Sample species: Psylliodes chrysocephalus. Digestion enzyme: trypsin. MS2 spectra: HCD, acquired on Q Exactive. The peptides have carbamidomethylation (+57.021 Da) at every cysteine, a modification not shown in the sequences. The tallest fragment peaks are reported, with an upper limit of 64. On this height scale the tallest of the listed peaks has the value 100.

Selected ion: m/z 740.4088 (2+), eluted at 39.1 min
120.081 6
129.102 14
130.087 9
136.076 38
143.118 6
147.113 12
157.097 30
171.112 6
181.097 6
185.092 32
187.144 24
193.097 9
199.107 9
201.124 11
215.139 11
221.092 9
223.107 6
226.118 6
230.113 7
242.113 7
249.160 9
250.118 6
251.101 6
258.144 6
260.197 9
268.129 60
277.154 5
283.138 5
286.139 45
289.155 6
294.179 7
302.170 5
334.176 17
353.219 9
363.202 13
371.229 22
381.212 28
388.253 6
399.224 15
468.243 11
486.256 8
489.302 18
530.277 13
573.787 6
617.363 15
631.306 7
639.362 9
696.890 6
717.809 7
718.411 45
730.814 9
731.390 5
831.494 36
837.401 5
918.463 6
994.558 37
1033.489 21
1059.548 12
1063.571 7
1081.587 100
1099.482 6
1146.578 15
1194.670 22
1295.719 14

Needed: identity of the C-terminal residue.
Lysine, K.

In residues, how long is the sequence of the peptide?
13 residues in total.

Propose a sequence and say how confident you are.
  SPTISYITQTQIK (high, 99%)

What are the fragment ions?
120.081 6 ?
129.102 14 y1-H2O
130.087 9 y1-NH3
136.076 38 imm(Y)
143.118 6 ?
147.113 12 y1
157.097 30 a2
171.112 6 internal PT-CO
181.097 6 internal PT-H2O
185.092 32 b2
187.144 24 internal TI-CO
193.097 9 ?
199.107 9 internal PT
201.124 11 internal IS
215.139 11 internal TI
221.092 9 ?
223.107 6 internal SY-CO
226.118 6 ?
230.113 7 internal TQ
242.113 7 ?
249.160 9 internal YI-CO
250.118 6 ?
251.101 6 internal SY
258.144 6 a3
260.197 9 y2
268.129 60 b3-H2O
277.154 5 internal YI
283.138 5 ?
286.139 45 b3
289.155 6 ?
294.179 7 ?
302.170 5 internal TIS
334.176 17 ?
353.219 9 ?
363.202 13 ?
371.229 22 y3-NH3
381.212 28 b4-H2O
388.253 6 y3
399.224 15 b4
468.243 11 b5-H2O
486.256 8 b5
489.302 18 y4
530.277 13 ?
573.787 6 ?
617.363 15 y5
631.306 7 b6-H2O
639.362 9 y11-H2O²⁺
696.890 6 y12²⁺
717.809 7 ?
718.411 45 y6
730.814 9 ?
731.390 5 ?
831.494 36 y7
837.401 5 ?
918.463 6 ?
994.558 37 y8
1033.489 21 ?
1059.548 12 ?
1063.571 7 y9-H2O
1081.587 100 y9
1099.482 6 ?
1146.578 15 ?
1194.670 22 y10
1295.719 14 y11

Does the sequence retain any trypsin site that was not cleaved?
Missed sites: 0.

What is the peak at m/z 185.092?
m/z 185.092 represents b2, namely the first 2 residues (SP), charge 1+.

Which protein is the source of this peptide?
Ig-like domain-containing protein (PSYICH_LOCUS9488, A0A9P0GG05), residues 23 to 35.